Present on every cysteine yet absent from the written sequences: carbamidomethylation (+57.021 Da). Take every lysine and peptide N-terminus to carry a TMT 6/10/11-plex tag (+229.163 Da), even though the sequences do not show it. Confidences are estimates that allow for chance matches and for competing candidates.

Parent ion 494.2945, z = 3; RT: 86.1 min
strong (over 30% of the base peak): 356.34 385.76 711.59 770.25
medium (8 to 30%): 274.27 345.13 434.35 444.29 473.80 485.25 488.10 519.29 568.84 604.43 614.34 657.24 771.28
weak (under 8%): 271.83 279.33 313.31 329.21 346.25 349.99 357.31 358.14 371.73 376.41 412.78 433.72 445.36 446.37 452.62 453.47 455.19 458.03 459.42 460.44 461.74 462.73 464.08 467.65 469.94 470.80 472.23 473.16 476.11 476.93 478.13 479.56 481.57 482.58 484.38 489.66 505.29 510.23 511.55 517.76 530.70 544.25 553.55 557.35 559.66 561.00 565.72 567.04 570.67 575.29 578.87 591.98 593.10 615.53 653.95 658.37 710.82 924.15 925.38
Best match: QPSDLPGIVAVR (firm)
Modifications: only the fixed ones | Calculated mass: 1479.8612 Da | Error: +0.3 ppm | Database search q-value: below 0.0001 | Neutral mass: 1479.862 Da | Stretches of unproven order: Q1-D4
Labelled peaks:
274.27	y2
345.13	y3
356.34	y7^2
385.76	b5^2
412.78	y8^2
434.35	b6^2
444.29	y4
445.36	y4+i
462.73	b7^2
519.29	b8^2
557.35	y5
568.84	b9^2
604.43	b10^2
614.34	y6
615.53	y6+i
653.95	b11^2
657.24	b4
658.37	b4+i
711.59	y7
770.25	b5
771.28	b5+i

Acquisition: Origin (species): Mus musculus. Digestion enzyme: trypsin. Ion dissociation was performed by CID. Low-resolution MS/MS; allow 0.5 m/z on fragment masses.